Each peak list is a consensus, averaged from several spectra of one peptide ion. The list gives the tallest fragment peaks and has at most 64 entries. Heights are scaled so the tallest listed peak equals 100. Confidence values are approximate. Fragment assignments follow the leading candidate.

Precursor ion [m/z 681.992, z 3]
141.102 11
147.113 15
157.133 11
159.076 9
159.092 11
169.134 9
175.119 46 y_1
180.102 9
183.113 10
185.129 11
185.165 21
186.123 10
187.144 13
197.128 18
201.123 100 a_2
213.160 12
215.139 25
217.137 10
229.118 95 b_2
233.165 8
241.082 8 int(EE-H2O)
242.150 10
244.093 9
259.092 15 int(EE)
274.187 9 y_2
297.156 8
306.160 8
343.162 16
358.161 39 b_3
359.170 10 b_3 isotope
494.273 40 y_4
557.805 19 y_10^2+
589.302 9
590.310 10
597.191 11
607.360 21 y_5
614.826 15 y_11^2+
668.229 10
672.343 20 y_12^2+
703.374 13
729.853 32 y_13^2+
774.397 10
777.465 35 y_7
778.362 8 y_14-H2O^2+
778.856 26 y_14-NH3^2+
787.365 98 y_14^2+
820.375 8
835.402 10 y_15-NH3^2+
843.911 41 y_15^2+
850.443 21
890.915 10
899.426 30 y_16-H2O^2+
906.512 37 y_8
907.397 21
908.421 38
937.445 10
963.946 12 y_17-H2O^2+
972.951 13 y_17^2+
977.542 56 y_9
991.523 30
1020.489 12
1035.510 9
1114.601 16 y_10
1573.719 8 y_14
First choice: VEEIN[+0.9840]DDNHAEGLIGYVR - 0.99
Mods: deamidation on N5
Formula: C87H134N24O33
Monoisotopic mass: 2042.9545 Da
Matched intensity: 64%
Bond coverage: 15 of 17
Protein: Spermidine/putrescine import ATP-binding protein PotA (potA, P69874)
Position in protein: 301-318
Taxon: Escherichia coli
Stretches of unproven order: G12-L13, G15-Y16

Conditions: Species of origin: Escherichia coli. Fragmentation technique: HCD.